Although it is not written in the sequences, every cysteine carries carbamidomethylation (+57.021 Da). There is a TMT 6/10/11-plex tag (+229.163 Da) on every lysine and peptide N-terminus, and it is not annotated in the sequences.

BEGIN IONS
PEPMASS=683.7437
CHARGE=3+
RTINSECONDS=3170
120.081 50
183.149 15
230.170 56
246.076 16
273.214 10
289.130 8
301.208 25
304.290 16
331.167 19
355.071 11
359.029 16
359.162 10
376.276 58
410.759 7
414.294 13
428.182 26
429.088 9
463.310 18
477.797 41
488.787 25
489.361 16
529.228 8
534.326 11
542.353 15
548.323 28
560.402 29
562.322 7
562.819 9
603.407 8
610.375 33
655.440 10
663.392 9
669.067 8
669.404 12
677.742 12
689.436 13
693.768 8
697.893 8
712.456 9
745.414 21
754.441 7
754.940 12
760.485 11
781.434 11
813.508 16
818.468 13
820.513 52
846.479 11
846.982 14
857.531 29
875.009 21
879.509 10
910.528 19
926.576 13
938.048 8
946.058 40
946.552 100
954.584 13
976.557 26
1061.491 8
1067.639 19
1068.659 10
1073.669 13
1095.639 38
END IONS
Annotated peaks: none made
Candidate: unidentified
Neutral mass: 2048.209 Da

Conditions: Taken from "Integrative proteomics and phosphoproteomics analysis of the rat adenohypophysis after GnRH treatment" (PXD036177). Sample: Rattus norvegicus. Sample conditions: material: adenohypophysis; multiplexed conditions: negative control and GnRH (gonadorelin) treated. Proteolytic enzyme: trypsin. MS/MS on Q Exactive HF, fragmentation by HCD.